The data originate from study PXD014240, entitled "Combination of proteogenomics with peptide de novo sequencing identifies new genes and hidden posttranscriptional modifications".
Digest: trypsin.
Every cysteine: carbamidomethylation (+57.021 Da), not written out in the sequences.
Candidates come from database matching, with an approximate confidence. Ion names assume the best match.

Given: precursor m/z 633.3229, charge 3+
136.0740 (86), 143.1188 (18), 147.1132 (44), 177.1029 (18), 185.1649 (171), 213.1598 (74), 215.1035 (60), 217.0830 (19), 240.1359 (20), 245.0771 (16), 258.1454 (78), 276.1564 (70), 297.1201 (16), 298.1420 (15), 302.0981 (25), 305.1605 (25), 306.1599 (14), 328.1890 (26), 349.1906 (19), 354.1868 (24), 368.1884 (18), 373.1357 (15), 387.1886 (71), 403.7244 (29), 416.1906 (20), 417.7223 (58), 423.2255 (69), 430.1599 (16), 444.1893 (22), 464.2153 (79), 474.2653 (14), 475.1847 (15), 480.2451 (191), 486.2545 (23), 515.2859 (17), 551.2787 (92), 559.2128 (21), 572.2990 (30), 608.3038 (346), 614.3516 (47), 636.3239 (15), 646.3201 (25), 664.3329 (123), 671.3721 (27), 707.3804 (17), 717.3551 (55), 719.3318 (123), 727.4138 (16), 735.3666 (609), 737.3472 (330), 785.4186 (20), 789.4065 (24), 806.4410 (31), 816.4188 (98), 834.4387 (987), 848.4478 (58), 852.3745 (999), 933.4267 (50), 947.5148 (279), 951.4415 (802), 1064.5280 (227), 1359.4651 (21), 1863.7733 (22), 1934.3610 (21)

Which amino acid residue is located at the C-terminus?
Lysine, K.

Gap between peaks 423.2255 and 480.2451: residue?
The observed gap, 57.0196, agrees with the residue mass of glycine (G), 57.0215.

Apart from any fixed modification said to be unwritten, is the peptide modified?
No modification to report.

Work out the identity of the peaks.
147.11 = y1, 276.16 = y2, 423.23 = y3, 480.25 = y4, 551.28 = y5, 608.30 = y6, 737.35 = y7, 852.37 = y8, 951.44 = y9, 1064.53 = y10, 349.19 = b3, 464.22 = b4, 664.33 = b6, 735.37 = b7, 368.19 = b7^2, 834.44 = b8, 417.72 = b8^2, 947.51 = b9, 474.27 = b9^2, 258.15 = y2-H2O, 719.33 = y7-H2O, 933.43 = y9-H2O, 646.32 = b6-H2O, 717.36 = b7-H2O, 816.42 = b8-H2O, 515.29 = b10-NH3^2, 572.30 = b11-H2O^2, 806.44 = a8, 185.16 = int. VI-CO, 213.16 = int. VI, 215.10 = int. VD, 217.08 = int. DE-CO, 245.08 = int. DE, 302.10 = int. DEG, 328.19 = int. IVD, 373.14 = int. DEGA, 387.19 = int. DSLA, 136.07 = imm(Y)

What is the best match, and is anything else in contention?
YGKDSLAVIVDEGAGFEK
Match probability: 0.99